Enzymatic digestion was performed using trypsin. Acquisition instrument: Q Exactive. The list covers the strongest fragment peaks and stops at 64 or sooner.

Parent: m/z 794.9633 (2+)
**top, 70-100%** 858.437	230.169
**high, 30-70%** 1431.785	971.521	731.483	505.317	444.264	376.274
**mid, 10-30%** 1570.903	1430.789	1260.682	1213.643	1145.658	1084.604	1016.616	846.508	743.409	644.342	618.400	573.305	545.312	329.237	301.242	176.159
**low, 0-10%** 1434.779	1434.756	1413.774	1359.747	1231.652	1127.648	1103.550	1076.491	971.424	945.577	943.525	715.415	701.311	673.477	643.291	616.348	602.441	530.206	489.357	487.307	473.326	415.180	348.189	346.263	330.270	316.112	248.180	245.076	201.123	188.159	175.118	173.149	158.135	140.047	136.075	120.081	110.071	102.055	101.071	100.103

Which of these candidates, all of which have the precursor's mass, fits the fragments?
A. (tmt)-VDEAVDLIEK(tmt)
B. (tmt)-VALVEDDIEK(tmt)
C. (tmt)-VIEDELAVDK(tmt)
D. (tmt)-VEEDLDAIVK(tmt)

(tmt)-VDEAVDLIEK(tmt) (A). A count of matched b and y ions gives 18 for A, 8 for B, 4 for C and 4 for D.

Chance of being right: 99%
Matched peaks: 102.06: imm. E | 230.17: tag ion | 245.08: int(DE) | 301.24: a1 | 316.11: int(DEA) | 329.24: b1 | 376.27: y1 | 415.18: int(DEAV) | 444.26: b2 | 487.31: y2-H2O | 505.32: y2 | 545.31: a3 | 573.31: b3 | 616.35: a4 | 618.40: y3 | 644.34: b4 | 715.42: a5 | 731.48: y4 | 743.41: b5 | 846.51: y5 | 858.44: b6 | 943.53: a7 | 945.58: y6 | 971.52: b7 | 1016.62: y7 | 1084.60: b8 | 1127.65: y8-H2O | 1145.66: y8 | 1213.64: b9 | 1260.68: y9